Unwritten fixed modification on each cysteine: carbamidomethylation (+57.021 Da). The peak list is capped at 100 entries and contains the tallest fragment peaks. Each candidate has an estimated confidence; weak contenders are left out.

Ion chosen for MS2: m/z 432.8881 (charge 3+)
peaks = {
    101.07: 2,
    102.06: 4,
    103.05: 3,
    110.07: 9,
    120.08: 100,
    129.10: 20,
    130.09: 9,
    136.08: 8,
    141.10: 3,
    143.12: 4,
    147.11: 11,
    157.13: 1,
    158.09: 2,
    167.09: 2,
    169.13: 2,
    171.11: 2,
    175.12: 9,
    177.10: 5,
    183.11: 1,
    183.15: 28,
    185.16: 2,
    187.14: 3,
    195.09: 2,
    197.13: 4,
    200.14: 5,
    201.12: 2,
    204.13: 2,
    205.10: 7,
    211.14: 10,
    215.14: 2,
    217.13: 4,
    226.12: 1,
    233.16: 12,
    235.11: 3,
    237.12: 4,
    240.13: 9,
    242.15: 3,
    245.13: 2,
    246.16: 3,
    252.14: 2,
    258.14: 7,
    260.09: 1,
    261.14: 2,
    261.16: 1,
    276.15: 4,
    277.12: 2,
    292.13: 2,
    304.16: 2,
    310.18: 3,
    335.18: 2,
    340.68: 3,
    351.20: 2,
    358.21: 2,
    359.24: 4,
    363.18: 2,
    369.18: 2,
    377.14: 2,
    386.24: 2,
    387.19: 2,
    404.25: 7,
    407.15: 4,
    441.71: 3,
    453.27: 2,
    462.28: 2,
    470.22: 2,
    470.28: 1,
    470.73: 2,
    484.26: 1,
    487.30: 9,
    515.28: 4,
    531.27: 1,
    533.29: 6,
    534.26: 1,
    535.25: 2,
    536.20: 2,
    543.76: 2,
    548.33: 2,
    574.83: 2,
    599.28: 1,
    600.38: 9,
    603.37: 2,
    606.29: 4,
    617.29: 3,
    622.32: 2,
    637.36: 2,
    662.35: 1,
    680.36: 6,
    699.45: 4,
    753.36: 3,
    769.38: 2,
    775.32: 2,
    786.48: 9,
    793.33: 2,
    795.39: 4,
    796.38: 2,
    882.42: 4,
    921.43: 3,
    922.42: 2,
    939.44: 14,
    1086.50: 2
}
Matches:
  PLFGSDFEKEK	high
Precursor error: +2.1 ppm
Precursor neutral mass: 1295.642 Da
Order taken from the database: P1-L2
Annotation: 102.06 [imm. E], 120.08 [imm. F], 129.10 [y1-H2O], 130.09 [y1-NH3], 147.11 [y1], 177.10 [int. FG-CO], 183.15 [a2], 205.10 [int. FG], 211.14 [b2], 233.16 [int. LF-CO], 258.14 [y2-H2O], 260.09 [int. GSD], 261.16 [int. LF], 276.15 [y2], 277.12 [int. FE], 292.13 [int. FGS], 340.68 [y5²⁺], 358.21 [b3], 369.18 [int. EKE-H2O], 386.24 [y3-H2O], 387.19 [int. EKE], 404.25 [y3], 407.15 [int. FGSD], 441.71 [y7²⁺], 484.26 [b5-H2O], 515.28 [y4-H2O], 533.29 [y4], 534.26 [int. FEKE], 543.76 [y9²⁺], 599.28 [b6-H2O], 617.29 [b6], 662.35 [y5-H2O], 680.36 [y5], 795.39 [y6], 882.42 [y7], 921.43 [y8-H2O], 922.42 [y8-NH3], 939.44 [y8], 1086.50 [y9]
Likely interfering peptide: FPAGHSVIQLAR, charge 3, m/z 432.58; its peaks: 175.12 [y1], 245.13 [b2], 246.16 [y2], 359.24 [y3], 487.30 [y4], 600.38 [y5], 699.45 [y6], 786.48 [y7]

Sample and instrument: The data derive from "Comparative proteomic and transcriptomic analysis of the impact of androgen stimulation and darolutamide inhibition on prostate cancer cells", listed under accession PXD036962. The sample originates from Homo sapiens. Experimental condition: strain: VCaP; material: prostate cancer cell line. Protease for the digest: trypsin. The measurements used Q Exactive Plus as the mass spectrometer and HCD for fragmentation.